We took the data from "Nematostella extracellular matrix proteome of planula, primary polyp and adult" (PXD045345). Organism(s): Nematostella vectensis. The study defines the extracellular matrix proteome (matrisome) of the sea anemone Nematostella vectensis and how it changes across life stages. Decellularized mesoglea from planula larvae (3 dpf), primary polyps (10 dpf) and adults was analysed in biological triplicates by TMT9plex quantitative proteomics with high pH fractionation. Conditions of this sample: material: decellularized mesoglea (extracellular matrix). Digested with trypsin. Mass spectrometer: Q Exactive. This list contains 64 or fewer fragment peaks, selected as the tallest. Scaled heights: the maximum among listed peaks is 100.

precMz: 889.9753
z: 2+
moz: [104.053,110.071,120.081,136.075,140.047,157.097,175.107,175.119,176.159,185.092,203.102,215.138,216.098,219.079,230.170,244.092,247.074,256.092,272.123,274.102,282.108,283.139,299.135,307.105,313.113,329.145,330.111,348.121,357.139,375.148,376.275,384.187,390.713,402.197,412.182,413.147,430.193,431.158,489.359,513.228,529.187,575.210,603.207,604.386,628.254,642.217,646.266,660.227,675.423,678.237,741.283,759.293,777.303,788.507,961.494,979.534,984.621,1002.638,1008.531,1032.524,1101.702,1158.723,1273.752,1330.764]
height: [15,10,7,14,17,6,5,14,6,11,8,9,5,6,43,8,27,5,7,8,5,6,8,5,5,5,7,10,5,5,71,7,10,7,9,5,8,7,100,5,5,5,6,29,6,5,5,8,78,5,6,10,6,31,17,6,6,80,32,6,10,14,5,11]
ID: MDTTGDGVITIADLK[TMT6plex], secure, 99%
Elemental formula: C73[13C]4H132N17[15N]O27S
Calculated mass: 1777.9335 Da
Precursor mass error: +1.5 ppm
Explained intensity: 72%
Residues whose order the peaks leave open: M1-D2, I9-T10
Assignments:
imm. M: 104.053
internal GV: 157.097
internal TT-CO: 175.107
internal TT-H2O: 185.092
internal TT: 203.102
internal IT: 215.138
a2+: 219.079
intact tag: 230.170
b2+: 247.074
internal TGD-H2O: 256.092
internal DGV: 272.123
internal TGD: 274.102
internal GDGV: 329.145
b3-H2O+: 330.111
b3+: 348.121
internal DTTG: 375.148
y1+: 376.275
b4-H2O+: 431.158
y2+: 489.359
b6-H2O+: 603.207
y3+: 604.386
b7-H2O+: 660.227
y4+: 675.423
b7+: 678.237
b8-H2O+: 759.293
b8+: 777.303
y5+: 788.507
y7-H2O+: 984.621
y7+: 1002.638
y8+: 1101.702
y9+: 1158.723
y10+: 1273.752
y11+: 1330.764